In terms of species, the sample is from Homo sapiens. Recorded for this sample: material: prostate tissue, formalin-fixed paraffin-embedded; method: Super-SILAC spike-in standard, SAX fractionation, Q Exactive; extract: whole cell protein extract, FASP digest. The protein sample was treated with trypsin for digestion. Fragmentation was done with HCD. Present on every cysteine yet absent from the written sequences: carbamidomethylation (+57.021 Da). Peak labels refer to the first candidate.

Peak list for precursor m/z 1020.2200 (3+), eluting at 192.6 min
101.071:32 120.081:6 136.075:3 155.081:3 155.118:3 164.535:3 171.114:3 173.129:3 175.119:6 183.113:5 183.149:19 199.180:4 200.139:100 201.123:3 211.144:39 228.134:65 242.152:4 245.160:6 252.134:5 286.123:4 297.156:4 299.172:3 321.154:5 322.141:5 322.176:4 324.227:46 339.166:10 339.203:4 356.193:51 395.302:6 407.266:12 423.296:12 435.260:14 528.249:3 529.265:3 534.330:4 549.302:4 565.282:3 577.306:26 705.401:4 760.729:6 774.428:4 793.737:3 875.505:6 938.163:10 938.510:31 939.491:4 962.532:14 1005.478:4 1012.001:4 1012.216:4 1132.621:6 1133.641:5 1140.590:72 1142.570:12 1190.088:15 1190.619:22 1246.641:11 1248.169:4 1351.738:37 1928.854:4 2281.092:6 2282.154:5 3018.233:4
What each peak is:
| m/z | ion |
|---|---|
| 101.071 | immonium Q |
| 120.081 | immonium F |
| 136.075 | immonium Y |
| 155.081 | internal-PG |
| 171.114 | internal-GI |
| 173.129 | internal-SL-CO |
| 175.119 | y1 |
| 183.113 | internal-SL-H2O |
| 183.149 | internal-PI-CO |
| 200.139 | a2 |
| 201.123 | internal-SL |
| 211.144 | internal-PI |
| 228.134 | b2 |
| 242.152 | internal-IQ |
| 286.123 | internal-PGM |
| 299.172 | internal-LQG |
| 324.227 | internal-PII |
| 339.166 | b3-NH3 |
| 339.203 | internal-IQP |
| 356.193 | b3 |
| 423.296 | internal-PIIV |
| 528.249 | internal-PGMLE |
| 549.302 | b5-NH3 |
| 577.306 | y5 |
| 705.401 | y6 |
| 875.505 | y8 |
| 962.532 | y9 |
| 1140.590 | y21++ |
| 1246.641 | y23++ |
| 1351.738 | y25++ |
Rank 1: NIQPIIVPGMLEYESLQGISGLKPTGFR selected as M+1
Confidence: strong
Modified residues: none
Elemental formula: C139H225N35O40S
Bond coverage: 9 of 27
Observed mass: 3057.638 Da (M+1 peak)
Order not shown by the fragments: N1-I2, P4-I5, I6-V7, P8-I19, G21-L22, P24-F27